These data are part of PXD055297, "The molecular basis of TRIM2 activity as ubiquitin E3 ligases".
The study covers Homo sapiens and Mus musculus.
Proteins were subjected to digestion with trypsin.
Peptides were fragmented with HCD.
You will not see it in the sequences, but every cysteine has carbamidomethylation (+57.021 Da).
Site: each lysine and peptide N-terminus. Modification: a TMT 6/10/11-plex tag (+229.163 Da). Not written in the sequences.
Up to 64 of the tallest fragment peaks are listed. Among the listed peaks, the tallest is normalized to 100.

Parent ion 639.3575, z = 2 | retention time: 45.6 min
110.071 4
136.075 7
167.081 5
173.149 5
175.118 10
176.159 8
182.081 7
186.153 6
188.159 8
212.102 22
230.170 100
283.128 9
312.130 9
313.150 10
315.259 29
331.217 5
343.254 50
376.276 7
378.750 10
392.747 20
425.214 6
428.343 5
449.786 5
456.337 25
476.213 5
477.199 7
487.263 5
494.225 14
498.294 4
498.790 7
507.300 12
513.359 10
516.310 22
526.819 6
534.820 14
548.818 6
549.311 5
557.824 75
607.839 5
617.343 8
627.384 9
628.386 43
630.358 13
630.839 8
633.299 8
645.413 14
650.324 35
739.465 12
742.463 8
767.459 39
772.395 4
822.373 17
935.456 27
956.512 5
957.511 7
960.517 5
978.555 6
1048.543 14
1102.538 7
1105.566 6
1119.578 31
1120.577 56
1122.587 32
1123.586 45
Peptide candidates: {"LIGDRPNTY": "very strong"}
Mods: only the fixed ones
Precursor mass error: +2.0 ppm
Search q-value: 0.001
Neutral mass: 1276.700 Da
Termini: one end was not made by the enzyme
Order taken from the database: P6-N7
Fragment ions: immonium Y (136.075), y1 (182.081), tag ion (230.170), y2 (283.128), int. PNT (313.150), a1 (315.259), b1 (343.254), b5++ (392.747), a2 (428.343), b2 (456.337), y4-H2O (476.213), y4-NH3 (477.199), y4 (494.225), b7++ (498.294), b3 (513.359), b8++ (548.818), b4 (628.386), precursor-NH3++ (630.839), y5-NH3 (633.299), y5 (650.324), b5-NH3 (767.459), y7 (822.373), y8 (935.456), b7-NH3 (978.555)